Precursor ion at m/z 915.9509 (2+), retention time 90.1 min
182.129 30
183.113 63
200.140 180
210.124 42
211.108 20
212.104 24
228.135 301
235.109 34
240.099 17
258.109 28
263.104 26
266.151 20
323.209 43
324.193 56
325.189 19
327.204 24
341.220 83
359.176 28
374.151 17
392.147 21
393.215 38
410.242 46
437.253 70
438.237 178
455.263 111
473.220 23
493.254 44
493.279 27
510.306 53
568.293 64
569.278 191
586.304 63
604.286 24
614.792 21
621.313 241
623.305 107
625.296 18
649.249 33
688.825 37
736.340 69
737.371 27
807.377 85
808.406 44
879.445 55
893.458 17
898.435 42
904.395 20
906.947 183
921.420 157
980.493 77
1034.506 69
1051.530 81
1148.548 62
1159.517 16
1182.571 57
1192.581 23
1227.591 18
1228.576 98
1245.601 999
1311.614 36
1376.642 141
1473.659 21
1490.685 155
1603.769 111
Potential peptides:
1) QVLNMPNLNADQRNGF (high)
Molecular formula: C77H123N25O25S
Precursor mass error: +1.6 ppm
Cleavages seen: 11 of 15
Protein match: Immunoglobulin G-binding protein A (spa, P38507)
Location: 49-64
Species: Staphylococcus aureus
Peak assignments: a2 200.140 | b2-H2O 210.124 | b2-NH3 211.108 | PN internal 212.104 | b2 228.135 | b3-H2O 323.209 | b3-NH3 324.193 | PNL internal 325.189 | VLN internal 327.204 | b3 341.220 | LNM internal 359.176 | b4-H2O 437.253 | b4-NH3 438.237 | b4 455.263 | y4 493.254 | b5-H2O 568.293 | b5-NH3 569.278 | b5 586.304 | y5-NH3 604.286 | y11-NH3(2+) 614.792 | y5 621.313 | y11(2+) 623.305 | PNLNAD internal 625.296 | y12(2+) 688.825 | y6 736.340 | y7 807.377 | b8-NH3 893.458 | y8-NH3 904.395 | precursor-H2O(2+) 906.947 | y8 921.420 | y9 1034.506 | y10 1148.548 | b11-H2O 1192.581 | y11-H2O 1227.591 | y11-NH3 1228.576 | y11 1245.601 | y12 1376.642 | y13-NH3 1473.659 | y13 1490.685 | y14 1603.769

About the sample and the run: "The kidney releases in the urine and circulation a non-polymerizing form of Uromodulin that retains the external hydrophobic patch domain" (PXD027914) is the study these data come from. Organism of origin: Homo sapiens. Experimental condition: method: Orbitrap Fusion Lumos, chymotrypsin digest, EThcD. Digestion was done with chymotrypsin. For these spectra the fragmentation method was HCD.